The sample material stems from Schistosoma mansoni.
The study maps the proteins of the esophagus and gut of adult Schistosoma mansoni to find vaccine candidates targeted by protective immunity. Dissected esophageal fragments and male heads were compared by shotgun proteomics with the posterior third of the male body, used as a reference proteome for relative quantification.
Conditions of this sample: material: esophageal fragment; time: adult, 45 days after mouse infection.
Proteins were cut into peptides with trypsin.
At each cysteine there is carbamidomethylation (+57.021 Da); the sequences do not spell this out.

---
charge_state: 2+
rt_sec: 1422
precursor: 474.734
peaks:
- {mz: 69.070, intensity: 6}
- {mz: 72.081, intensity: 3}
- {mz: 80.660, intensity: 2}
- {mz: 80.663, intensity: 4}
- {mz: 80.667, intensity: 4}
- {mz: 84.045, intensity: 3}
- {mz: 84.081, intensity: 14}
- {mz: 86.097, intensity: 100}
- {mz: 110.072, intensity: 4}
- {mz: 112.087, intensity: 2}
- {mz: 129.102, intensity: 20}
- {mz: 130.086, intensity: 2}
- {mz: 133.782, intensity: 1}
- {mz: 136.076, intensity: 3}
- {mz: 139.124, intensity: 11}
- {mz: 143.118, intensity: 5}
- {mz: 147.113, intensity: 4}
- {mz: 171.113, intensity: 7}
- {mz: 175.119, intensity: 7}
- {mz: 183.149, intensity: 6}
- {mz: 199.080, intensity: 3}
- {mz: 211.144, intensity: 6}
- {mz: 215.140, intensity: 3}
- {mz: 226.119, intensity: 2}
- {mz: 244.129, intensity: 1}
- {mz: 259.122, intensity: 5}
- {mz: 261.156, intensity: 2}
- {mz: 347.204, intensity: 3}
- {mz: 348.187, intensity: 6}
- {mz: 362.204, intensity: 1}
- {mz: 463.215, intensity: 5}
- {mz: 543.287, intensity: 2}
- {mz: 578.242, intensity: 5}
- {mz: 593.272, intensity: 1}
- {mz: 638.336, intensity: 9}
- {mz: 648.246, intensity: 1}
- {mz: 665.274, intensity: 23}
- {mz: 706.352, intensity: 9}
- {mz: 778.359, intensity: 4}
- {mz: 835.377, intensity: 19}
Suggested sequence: IGISDDSNK
Certainty: very high, 99%
Explained intensity: 69%
Bond coverage: 8 of 8
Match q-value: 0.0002
Measured neutral mass: 947.453 Da
Order taken from the database: none
Marked peaks: 86.097 imm(L/I), 665.274 y_6, 129.102 y_1-18, 835.377 y_8, 84.081 imm(K-17), 171.113 b_2, 348.187 y_3, 463.215 y_4, 143.118 a_2, 578.242 y_5, 147.113 y_1, 778.359 y_7, 130.086 y_1-17, 261.156 y_2, 648.246 y_6-17, 244.129 y_2-17